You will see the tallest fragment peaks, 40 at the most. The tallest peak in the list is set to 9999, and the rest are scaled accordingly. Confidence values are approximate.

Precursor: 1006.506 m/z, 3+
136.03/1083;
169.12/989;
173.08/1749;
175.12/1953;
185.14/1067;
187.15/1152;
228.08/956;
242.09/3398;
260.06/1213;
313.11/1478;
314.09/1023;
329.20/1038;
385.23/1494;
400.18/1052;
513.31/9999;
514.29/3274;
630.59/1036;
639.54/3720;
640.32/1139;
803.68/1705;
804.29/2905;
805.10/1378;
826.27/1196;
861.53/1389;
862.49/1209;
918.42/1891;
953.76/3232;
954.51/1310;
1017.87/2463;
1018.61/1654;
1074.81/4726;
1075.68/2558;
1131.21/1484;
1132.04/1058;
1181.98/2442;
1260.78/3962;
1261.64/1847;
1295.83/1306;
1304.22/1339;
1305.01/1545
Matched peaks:
173.08,b(2)
175.12,y(1)
242.09,b(3)-H2O
260.06,b(3)
313.11,b(4)-H2O
385.23,y(3)
400.18,b(5)-H3PO4
513.31,y(4)
514.29,y(4) iso1
639.54,y(11)++
804.29,y(14)++
826.27,y(7)
861.53,y(15)++
918.42,y(16)++
953.76,y(17)++
1074.81,y(19)++
1131.21,y(20)++
1181.98,y(21)++
1260.78,y(23)++
Putative peptide: DGSAS(ph)GTTLLEALDCILPPTRPTDKPLR (tentative, 45%); or DGS(ph)ASGTTLLEALDCILPPTRPTDKPLR (doubtful, 25%); or DGSASGT(ph)TLLEALDCILPPTRPTDKPLR (doubtful, 20%); or DGSASGTT(ph)LLEALDCILPPTRPTDKPLR (doubtful, 5%)
From protein: Elongation factor 1-alpha 1 (Eef1a1, P10126) | Residues: 220-247 | Protein's organism: Mus musculus

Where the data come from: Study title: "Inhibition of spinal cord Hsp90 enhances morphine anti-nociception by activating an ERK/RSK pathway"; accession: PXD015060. The sample is from Mus musculus. Acquisition was done on Orbitrap Fusion Lumos. MS2 resolution: low (0.5 m/z tolerance).